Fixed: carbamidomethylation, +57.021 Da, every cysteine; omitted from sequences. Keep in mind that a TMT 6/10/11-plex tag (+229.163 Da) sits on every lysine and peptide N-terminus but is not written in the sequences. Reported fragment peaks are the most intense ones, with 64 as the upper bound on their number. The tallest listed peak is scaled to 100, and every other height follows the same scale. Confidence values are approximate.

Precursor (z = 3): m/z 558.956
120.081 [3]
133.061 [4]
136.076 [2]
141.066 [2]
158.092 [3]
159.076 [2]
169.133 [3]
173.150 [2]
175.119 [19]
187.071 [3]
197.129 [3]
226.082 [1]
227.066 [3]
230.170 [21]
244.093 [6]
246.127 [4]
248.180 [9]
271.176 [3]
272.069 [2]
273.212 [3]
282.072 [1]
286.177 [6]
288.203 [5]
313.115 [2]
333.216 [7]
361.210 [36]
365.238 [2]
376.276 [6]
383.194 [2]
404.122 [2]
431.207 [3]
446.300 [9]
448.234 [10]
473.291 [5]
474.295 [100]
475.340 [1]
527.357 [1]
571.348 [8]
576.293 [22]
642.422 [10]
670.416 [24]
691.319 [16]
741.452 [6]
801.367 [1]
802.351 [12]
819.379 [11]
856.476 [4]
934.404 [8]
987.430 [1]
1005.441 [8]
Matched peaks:
175.119 → y1
288.203 → y2
448.234 → y3
576.293 → y4
691.319 → y5
819.379 → y6
934.404 → y7
1005.441 → y8
361.210 → b1
474.295 → b2
571.348 → b3
670.416 → b4
741.452 → b5
856.476 → b6
158.092 → y1-NH3
271.176 → y2-NH3
431.207 → y3-NH3
801.367 → y6-H2O
802.351 → y6-NH3
987.430 → y8-H2O
333.216 → a1
446.300 → a2
642.422 → a4
159.076 → int. AD-CO
169.133 → int. PV-CO
187.071 → int. AD
197.129 → int. PV
244.093 → int. DQ
383.194 → int. PVAD
404.122 → int. DQC
230.170 → intact tag
Potential peptides:
  MLPVADQDQCIR (confidence 99%)
Modified residues: only the fixed ones; Formula: C67[13C]4H120N19[15N]O22S2; Intensity explained: 86%; Bond coverage: 11 of 11; Source protein: Haptoglobin (HP, P00738); Protein's organism: Homo sapiens; Precursor neutral mass: 1673.846 Da; Residues the ladder does not order: none

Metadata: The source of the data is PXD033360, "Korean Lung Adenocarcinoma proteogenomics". Sampled organism(s): Homo sapiens. Recorded for this sample: material: lung tissue; clinical group: never-smoker lung adenocarcinoma without EGFR or ALK alteration; extract: tryptic peptides, high-pH reversed-phase fraction, global proteome; fraction: 18. Digestion was done with trypsin. Which instrument and fragmentation? Q Exactive and HCD.